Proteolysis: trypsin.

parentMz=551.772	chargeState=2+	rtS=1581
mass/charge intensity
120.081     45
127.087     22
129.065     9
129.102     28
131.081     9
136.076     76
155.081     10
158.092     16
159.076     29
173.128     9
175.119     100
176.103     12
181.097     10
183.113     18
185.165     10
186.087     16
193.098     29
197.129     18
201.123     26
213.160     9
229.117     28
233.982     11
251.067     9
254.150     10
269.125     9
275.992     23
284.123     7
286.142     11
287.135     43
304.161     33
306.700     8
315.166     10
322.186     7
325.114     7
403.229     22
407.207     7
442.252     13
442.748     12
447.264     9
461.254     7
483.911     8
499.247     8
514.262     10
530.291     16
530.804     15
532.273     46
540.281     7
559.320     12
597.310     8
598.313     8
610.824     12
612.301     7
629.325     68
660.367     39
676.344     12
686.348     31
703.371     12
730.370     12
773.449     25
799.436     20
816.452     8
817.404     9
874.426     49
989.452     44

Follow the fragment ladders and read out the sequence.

Given a precursor m/z of 551.772 and a charge of 2+, the neutral mass equals 1101.529 Da.

With water plus a proton (19.018) as the starting point, the y ladder from the C-terminus reads:
y1 175.119: +156.101 = R
y2 304.161: +129.042 = E
y4 532.273: +228.112 = a mass that would fit D + L/I, or E + V, or M + P
y5 629.325: +97.052 = P
y6 730.370: +101.045 = T
y7 817.404: +87.034 = S
y8 874.426: +57.022 = G
y9 989.452: +115.026 = D
The whole peptide (MH+) lies 113.08 above the last y ion, matching L/I

b series | from N-terminus | start H+ (1.007):
b2 229.117: +228.110 = a mass that would fit D + L/I, or E + V, or M + P
b3 286.142: +57.025 = G

Together the steps give LDGSTP<228.112>ER, with each open stretch written as its mass. I and L are not distinguished.

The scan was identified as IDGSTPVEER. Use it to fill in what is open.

The gap of 228.112 is VE, calculated 228.111.
Total: 1101.530 Da calculated, 1101.529 Da from the precursor.

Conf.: secure, 98%
Matched peaks:
175.119 → y1
304.161 → y2
532.273 → y4
629.325 → y5
315.166 → y5^2
730.370 → y6
817.404 → y7
874.426 → y8
989.452 → y9
229.117 → b2
286.142 → b3
158.092 → y1-NH3
287.135 → y2-NH3
514.262 → y4-H2O
612.301 → y5-NH3
201.123 → a2
197.129 → internal-PV